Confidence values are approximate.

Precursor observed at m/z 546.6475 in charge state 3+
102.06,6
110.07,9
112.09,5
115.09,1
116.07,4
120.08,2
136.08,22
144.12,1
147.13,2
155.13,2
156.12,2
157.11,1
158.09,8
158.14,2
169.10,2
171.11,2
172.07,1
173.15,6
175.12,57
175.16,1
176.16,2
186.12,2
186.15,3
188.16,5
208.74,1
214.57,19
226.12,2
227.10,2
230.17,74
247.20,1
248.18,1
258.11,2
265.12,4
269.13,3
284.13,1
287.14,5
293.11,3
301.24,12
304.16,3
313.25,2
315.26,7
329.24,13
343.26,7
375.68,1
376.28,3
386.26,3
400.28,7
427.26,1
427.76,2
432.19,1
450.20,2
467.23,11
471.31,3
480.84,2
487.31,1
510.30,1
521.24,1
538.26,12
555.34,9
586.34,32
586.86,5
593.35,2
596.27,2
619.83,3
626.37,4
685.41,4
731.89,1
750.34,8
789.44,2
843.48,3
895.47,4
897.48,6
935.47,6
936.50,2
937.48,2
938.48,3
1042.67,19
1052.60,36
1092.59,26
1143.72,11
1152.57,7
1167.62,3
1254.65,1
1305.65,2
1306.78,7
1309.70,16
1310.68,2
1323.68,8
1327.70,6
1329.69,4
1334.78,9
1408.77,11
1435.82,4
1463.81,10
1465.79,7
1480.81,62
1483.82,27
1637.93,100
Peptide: [TMT6plex]-VAADVK[TMT6plex]EYER
How sure: confident
Lower-ranked matches: none close
Calculated monoisotopic mass: 1636.9190 Da | Precursor error: +1.0 ppm | Share of listed intensity explained: 57% | Source protein: Serine/threonine-protein kinase PRP4 homolog (PRP4K, Q13523) | Organism: Homo sapiens | Neutral mass: 1636.921 Da | Order taken from the database: none
Peak labels:
102.06,imm E
112.09,imm R-NH3
136.08,imm Y
157.11,y1-H2O
158.09,y1-NH3
175.12,y1
230.17,intact tag
258.11,int(AAD)
287.14,y2-NH3
301.24,a1
304.16,y2
329.24,b1
400.28,b2
450.20,y3-NH3
467.23,y3
471.31,b3
586.34,b4
596.27,y4
619.83,y8^2+
685.41,b5
936.50,y5-NH3
1042.67,b6
1052.60,y6
1167.62,y7
1306.78,a8
1309.70,y9
1334.78,b8
1435.82,a9
1463.81,b9
1637.93,precursor

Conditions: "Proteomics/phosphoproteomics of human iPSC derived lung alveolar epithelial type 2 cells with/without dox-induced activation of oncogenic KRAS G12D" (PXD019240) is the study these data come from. Sample from Homo sapiens. Experimental condition: strain: iPSC line with NKX2-1 GFP and SFTPC tdTomato reporters; material: iPSC-derived alveolar epithelial type 2 cells; genotype: doxycycline-inducible KRAS G12D in AAVS1; extract: whole proteome; tmt mix: doxycycline vs vehicle. Digest: trypsin. Tandem mass spectra were obtained on Q Exactive HF-X. Fragments with a clear isotope pattern were recalculated as singly charged ions.